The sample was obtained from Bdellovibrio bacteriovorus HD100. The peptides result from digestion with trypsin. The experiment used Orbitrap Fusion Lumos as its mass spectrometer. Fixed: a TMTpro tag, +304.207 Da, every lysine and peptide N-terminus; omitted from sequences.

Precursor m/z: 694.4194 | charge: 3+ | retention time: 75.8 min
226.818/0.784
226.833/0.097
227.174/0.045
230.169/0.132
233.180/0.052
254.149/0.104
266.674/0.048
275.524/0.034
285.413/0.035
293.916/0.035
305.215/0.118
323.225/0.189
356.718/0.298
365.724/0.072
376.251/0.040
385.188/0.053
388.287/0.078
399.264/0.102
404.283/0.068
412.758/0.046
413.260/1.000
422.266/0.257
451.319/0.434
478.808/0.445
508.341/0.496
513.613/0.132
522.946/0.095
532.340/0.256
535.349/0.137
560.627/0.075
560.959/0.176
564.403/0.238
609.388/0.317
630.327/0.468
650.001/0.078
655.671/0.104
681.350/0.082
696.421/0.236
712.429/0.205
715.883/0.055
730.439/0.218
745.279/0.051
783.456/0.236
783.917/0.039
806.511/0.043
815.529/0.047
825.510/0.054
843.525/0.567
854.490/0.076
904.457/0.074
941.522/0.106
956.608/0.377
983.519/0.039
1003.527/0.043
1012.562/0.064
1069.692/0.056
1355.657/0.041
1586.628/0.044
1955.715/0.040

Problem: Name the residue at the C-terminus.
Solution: K (lysine).

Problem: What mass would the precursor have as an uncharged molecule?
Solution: Using (m/z − 1.00728) × 3, the mass is 2080.236 Da.

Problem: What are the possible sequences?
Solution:
1. VQPTIILASASSTGK (almost certain)

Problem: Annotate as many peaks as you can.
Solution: b5 at 843.525 | y2 at 508.341 | y1 at 451.319 | b6 at 956.608 | y3 at 609.388 | b2 at 532.340 | y4 at 696.421 | y5 at 783.456 | b4 at 730.439 | b4-H2O at 712.429 | intact tag at 305.215 | y7 at 941.522 | y6 at 854.490 | b1 at 404.283 | y8 at 1012.562 | b7 at 1069.692 | b5-H2O at 825.510 | a5 at 815.529

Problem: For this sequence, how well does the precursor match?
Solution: The m/z calculates to 694.4202, so the error is -1.2 ppm.

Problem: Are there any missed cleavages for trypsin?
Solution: There are none.